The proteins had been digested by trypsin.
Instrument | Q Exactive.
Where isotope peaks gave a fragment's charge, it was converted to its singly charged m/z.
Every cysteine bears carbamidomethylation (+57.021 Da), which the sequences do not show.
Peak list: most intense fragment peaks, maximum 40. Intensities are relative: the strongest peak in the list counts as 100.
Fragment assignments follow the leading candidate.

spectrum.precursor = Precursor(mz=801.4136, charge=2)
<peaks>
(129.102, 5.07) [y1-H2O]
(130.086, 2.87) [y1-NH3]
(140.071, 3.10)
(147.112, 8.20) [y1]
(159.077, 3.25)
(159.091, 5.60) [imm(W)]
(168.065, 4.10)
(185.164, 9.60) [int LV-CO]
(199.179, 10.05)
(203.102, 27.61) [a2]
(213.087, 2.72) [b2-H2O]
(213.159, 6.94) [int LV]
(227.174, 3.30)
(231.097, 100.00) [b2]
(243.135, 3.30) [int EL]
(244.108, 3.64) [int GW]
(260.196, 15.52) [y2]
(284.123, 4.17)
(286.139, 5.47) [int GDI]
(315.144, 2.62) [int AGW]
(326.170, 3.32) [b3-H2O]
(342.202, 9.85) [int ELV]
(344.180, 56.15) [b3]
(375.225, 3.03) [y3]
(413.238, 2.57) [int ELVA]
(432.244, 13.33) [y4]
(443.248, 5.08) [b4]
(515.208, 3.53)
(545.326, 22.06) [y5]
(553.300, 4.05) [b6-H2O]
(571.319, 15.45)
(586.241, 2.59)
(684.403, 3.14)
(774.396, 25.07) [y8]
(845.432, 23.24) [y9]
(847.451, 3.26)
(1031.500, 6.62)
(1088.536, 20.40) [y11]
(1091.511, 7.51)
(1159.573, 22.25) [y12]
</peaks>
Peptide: TELVAGWAGGDIGDLK
Chance of being right: 99%
Mods: none
Elemental formula: C71H112N18O24
Calculated monoisotopic mass: 1600.8097 Da
Bonds covered: 11 of 15
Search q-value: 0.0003
Measured neutral mass: 1600.813 Da